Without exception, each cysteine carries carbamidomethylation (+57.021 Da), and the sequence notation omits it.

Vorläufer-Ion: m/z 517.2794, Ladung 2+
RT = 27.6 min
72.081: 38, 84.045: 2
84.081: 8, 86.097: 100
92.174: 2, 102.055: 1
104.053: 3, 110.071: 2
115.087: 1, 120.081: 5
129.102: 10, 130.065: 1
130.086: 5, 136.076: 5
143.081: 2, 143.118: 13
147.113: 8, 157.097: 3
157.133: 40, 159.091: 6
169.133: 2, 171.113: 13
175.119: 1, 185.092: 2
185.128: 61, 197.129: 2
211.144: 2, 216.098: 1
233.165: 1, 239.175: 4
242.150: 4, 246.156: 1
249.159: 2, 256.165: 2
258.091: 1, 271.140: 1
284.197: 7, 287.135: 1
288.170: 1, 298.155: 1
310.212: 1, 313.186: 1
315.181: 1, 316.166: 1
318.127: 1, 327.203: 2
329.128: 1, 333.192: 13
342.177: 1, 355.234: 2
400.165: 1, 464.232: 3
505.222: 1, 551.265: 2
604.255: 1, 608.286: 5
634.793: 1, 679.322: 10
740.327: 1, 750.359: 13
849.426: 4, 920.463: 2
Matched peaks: immonium V = 72.081; immonium K-NH3 = 84.081; immonium L/I = 86.097; immonium M = 104.053; AA-CO internal = 115.087; y1-H2O+ = 129.102; y1-NH3+ = 130.086; AA internal = 143.081; AV-CO internal = 143.118; y1+ = 147.113; a2+ = 157.133; immonium W = 159.091; AV internal = 171.113; b2+ = 185.128; AGS internal = 216.098; AVA internal = 242.150; b3+ = 284.197; AAGS internal = 287.135; AVAA internal = 313.186; y2-H2O+ = 315.181; y2-NH3+ = 316.166; MW internal = 318.127; y2+ = 333.192; b4+ = 355.234; y3+ = 464.232; y4+ = 551.265; y5+ = 608.286; y6+ = 679.322; y7+ = 750.359; y8+ = 849.426; y9+ = 920.463
Match: IAVAAGSMWK
Estimated confidence: near certain
Next best: none in contention
Mods: none | Calculated mass: 1032.5426 Da | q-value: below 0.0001 | Source protein: Oligopeptide transport system permease protein B (oppA, B6EH49) | Protein positions: 411-420 | Protein's organism: Aliivibrio salmonicida | Precursor neutral mass: 1032.544 Da | Order not shown by the fragments: none

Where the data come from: In terms of species, the sample is from Aliivibrio salmonicida LFI1238. The sample: strain: LFI1238; medium: minimal medium with 1% beta-chitin as sole carbon source; time: mid-exponential phase. Cleaved with trypsin. Which instrument and fragmentation? Q Exactive and HCD.